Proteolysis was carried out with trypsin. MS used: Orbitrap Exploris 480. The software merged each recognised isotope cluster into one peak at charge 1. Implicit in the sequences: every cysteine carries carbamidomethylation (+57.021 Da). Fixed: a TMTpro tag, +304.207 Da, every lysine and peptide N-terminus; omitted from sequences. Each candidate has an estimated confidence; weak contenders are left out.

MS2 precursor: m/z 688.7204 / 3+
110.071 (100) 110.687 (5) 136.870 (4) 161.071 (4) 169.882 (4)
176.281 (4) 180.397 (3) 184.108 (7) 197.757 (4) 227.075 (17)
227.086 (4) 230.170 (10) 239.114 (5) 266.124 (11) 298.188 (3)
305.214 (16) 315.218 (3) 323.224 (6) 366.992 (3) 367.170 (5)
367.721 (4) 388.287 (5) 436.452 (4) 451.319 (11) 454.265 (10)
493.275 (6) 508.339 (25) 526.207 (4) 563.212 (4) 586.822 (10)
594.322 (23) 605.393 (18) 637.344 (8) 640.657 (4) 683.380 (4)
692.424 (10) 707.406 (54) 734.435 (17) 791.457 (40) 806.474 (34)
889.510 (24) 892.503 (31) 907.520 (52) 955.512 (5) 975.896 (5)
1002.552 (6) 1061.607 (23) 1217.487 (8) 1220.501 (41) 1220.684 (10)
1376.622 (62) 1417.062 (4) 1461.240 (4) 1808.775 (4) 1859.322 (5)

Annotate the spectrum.
y1 (451.32), y2 (508.34), y4 (734.44), y4^2 (367.72), y5 (791.46), y6 (892.50), b2 (493.28), b3 (594.32), b4 (707.41), b5 (806.47), b6 (907.52), b8^2 (586.82), b9^2 (637.34), y7-H2O (1002.55), b6-H2O (889.51), internal TH (239.11), internal HQ (266.12), internal THQ (367.17), Imm-H (110.07), whole tag (305.21)

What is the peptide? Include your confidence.
- GMTLVTHQTGPEGK (confident)

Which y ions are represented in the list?
y1, y2, y4, y5 and y6.

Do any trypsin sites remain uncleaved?
None.